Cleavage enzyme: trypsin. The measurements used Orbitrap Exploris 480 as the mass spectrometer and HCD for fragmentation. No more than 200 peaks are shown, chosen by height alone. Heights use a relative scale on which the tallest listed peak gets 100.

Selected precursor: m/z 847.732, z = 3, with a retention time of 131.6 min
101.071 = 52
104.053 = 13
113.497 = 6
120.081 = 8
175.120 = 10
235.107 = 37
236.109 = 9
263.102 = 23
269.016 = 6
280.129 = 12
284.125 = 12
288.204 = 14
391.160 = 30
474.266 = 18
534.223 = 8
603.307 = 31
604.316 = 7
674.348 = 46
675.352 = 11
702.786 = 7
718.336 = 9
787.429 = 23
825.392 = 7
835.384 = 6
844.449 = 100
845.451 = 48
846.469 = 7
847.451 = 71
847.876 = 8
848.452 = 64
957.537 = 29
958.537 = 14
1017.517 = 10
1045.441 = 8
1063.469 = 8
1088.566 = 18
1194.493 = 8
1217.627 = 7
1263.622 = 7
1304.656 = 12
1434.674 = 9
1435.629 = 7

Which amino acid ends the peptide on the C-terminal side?
Residue: arginine (R).

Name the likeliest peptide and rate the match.
DFQPADYSALESEMLGLAEGELR [99%]

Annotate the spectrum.
101.071 -> Q immonium; 104.053 -> M immonium; 120.081 -> F immonium; 175.120 -> y1+; 235.107 -> a2+; 236.109 -> a2+ iso1; 263.102 -> b2+; 284.125 -> internal PAD; 288.204 -> y2+; 391.160 -> b3+; 474.266 -> y4+; 534.223 -> internal PADYS; 603.307 -> y5+; 604.316 -> y5+ iso1; 674.348 -> y6+; 675.352 -> y6+ iso1; 787.429 -> y7+; 844.449 -> y8+; 845.451 -> y8+ iso1; 957.537 -> y9+; 958.537 -> y9+ iso1; 1088.566 -> y10+; 1217.627 -> y11+; 1304.656 -> y12+

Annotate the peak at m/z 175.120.
m/z 175.120 is y1+: the last residue (R), charge 1+.

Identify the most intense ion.
The annotation at m/z 844.449 is y8+, which stands for the last 8 residues (GLAEGELR), charge 1+.

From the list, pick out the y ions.
y1, y2, y4, y5, y6, y7, y8, y9, y10, y11 and y12.